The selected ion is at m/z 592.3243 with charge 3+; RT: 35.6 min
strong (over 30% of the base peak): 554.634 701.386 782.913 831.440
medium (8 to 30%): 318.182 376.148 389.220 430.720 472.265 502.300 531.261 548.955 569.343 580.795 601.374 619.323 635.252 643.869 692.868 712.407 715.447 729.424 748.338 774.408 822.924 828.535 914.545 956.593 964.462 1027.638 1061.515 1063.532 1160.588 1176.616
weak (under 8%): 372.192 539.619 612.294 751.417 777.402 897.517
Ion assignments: 318.182 [y3 +NGK], 389.220 [y4 +A], 502.300 [y5 +L], 601.374 [y6 +V], 729.424 [y7 +Q], 914.545 [y8 +K[+57.0215]], 1027.638 [y9 +L], 643.869 [y11++ +MQ], 701.386 [y12++ +D], 782.913 [y13++ +Y], 831.440 [y14++ +P], 554.634 [y14+++], 748.338 [b6], 372.192 [y4-NH3], 712.407 [y7-NH3], 897.517 [y8-NH3], 692.868 [y12-NH3++], 774.408 [y13-NH3++], 822.924 [y14-NH3++], 777.402 [b13-H2O++], 635.252 [int(PYDMQ)]
Candidate: IPYDMQLK[+57.0215]QVLANGK - 0.90
Mods: carbamidomethylation on K8
Chemical formula: C79H131N21O23S
Monoisotopic mass: 1773.9447 Da
Error: +3.6 ppm
Explained intensity: 73%
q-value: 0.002
Protein: Cytochrome f (petA, P56771)
Position in protein: 86-100
Residues whose order the peaks leave open: M5-Q6, N13-K15

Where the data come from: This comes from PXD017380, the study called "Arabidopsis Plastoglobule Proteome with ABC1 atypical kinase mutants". Biological source: Arabidopsis thaliana. Experimental condition: strain: Col-0; time: 2.5 weeks growth; medium: soil, 16 hour photoperiod. The proteins were cleaved with trypsin. Acquisition instrument: Q Exactive.